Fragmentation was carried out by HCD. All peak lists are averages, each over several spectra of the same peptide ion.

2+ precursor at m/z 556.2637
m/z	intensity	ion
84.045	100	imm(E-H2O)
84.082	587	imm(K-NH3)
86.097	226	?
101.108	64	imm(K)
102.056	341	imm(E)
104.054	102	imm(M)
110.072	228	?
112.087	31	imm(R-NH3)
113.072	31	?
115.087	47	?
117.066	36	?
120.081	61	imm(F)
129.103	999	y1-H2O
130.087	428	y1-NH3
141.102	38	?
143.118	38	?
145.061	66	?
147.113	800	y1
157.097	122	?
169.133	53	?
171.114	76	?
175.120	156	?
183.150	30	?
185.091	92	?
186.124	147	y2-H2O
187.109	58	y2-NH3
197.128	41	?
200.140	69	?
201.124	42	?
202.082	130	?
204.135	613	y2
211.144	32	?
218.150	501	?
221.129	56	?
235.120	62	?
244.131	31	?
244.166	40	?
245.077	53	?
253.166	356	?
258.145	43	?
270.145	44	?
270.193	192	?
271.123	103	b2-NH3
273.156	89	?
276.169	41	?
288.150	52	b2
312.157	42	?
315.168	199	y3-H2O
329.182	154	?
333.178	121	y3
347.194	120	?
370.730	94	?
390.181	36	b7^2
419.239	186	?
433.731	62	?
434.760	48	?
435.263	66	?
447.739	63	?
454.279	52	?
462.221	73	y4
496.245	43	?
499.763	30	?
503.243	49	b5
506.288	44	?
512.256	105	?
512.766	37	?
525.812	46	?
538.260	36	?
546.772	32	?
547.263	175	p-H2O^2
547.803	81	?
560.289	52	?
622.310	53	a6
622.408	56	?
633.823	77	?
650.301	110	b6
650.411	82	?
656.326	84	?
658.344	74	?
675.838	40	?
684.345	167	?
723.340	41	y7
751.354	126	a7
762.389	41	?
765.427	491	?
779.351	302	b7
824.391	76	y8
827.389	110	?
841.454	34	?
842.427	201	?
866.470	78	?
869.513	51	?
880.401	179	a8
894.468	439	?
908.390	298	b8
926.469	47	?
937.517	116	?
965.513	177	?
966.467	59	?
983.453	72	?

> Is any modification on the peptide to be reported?
Negative.

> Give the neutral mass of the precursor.
Multiplying (m/z − 1.00728) by 2 gives a neutral mass of 1110.513 Da.

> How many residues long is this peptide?
Its length is 10 residues.

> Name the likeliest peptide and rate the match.
MRTGGFEEGK [0.99]

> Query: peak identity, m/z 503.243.
At m/z 503.243: b5, corresponding to the first 5 residues (MRTGG), charge 1+.

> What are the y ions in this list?
y1, y2, y3, y4, y7 and y8.

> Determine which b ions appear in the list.
b2, b5, b6, b7 and b8.